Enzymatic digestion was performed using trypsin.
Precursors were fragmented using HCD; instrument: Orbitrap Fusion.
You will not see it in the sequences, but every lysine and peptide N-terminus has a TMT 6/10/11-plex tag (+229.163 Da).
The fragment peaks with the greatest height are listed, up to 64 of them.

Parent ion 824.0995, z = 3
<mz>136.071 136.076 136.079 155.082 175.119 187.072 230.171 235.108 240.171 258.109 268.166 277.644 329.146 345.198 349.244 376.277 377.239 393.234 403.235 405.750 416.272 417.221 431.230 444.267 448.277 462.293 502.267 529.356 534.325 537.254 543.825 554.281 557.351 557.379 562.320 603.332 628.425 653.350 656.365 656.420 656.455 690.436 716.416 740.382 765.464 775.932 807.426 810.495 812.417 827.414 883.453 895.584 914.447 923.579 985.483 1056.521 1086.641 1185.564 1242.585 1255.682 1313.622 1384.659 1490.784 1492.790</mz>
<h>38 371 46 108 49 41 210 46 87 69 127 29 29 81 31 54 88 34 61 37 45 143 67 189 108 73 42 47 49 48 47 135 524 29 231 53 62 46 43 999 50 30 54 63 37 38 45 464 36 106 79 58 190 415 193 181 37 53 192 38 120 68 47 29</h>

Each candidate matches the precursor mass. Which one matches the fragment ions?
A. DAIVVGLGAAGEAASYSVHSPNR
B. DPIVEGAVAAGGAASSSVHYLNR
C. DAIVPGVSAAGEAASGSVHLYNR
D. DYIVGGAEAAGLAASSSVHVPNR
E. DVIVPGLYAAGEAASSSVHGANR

The answer is E. Matched b and y ions by option: 2 for A, 2 for B, 2 for C, 2 for D and 21 for E.

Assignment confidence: near certain
Assigned peaks:
136.076  immonium Y
155.082  PG internal
175.119  y1
187.072  GE internal
230.171  tag ion
235.108  YA internal
258.109  AGE internal
268.166  PGL internal
277.644  y5++
329.146  AAGE internal
345.198  b1
416.272  a2
417.221  y4
431.230  PGLY internal
444.267  b2
502.267  PGLYA internal
529.356  a3
537.254  y5-NH3
554.281  y5
557.351  b3
628.425  a4
653.350  y6
656.420  b4
740.382  y7
810.495  b6
827.414  y8
895.584  a7
914.447  y9
923.579  b7
985.483  y10
1056.521  y11
1086.641  b8
1185.564  y12
1242.585  y13
1313.622  y14
1384.659  y15